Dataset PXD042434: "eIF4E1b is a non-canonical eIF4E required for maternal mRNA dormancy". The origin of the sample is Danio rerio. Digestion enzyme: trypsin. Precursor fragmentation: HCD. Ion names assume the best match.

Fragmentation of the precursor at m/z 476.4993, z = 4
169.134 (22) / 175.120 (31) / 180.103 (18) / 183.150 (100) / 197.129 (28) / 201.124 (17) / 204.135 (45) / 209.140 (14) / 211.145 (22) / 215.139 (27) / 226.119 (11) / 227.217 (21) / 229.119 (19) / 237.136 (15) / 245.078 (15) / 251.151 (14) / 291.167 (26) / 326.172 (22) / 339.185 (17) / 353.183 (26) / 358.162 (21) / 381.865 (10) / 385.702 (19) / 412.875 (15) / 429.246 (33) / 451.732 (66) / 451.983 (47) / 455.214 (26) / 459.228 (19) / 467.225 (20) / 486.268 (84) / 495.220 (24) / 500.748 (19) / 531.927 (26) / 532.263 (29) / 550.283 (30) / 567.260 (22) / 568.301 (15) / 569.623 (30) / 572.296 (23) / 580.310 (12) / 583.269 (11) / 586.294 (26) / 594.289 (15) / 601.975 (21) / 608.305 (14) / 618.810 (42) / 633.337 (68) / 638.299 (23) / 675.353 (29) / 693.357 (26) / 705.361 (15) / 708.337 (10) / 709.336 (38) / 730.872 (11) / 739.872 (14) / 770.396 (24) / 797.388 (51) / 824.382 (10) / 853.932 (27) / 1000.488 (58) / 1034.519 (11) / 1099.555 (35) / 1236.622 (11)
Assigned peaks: {"204.135": "y2 +GK", "429.246": "y4 +PQ", "486.268": "y5 +G", "633.337": "y6 +F", "770.396": "y7 +H", "385.702": "y7^2+", "1000.488": "y9 +TE", "500.748": "y9^2+", "1099.555": "y10 +V", "550.283": "y10^2+", "1236.622": "y11 +H", "618.810": "y11^2+", "412.875": "y11^3+", "675.353": "y12^2+ +L", "739.872": "y13^2+ +E", "797.388": "y14^2+ +D", "531.927": "y14^3+", "853.932": "y15^2+ +L", "569.623": "y15^3+", "601.975": "y16^3+ +P", "451.732": "y16^4+", "197.129": "b2 +VP", "586.294": "b16^3+", "730.872": "y13-H2O^2+", "169.134": "a2", "183.150": "int PL-CO", "201.124": "int VT", "209.140": "int HV-CO", "211.145": "int PL", "226.119": "int PQ", "229.119": "int LD", "237.136": "int HV", "245.078": "int DE", "251.151": "int LH", "326.172": "int PLD", "358.162": "int LDE", "455.214": "int PLDE", "467.225": "int HVTE", "495.220": "int DELH", "568.301": "int PLDEL", "705.361": "int PLDELH", "451.983": "y16^4+ 13C", "532.263": "y14^3+ 13C"}
Leading candidate: VPLDELHVTEHFGPQGK
ID confidence: almost certain, 99%
Modified residues: none
Molecular formula: C86H131N23O26
Cleavages seen: 14 of 16
Protein: Activating signal cointegrator 1 complex subunit 2 (ascc2, Q7SYC1)
Stretches of unproven order: T9-E10, P14-Q15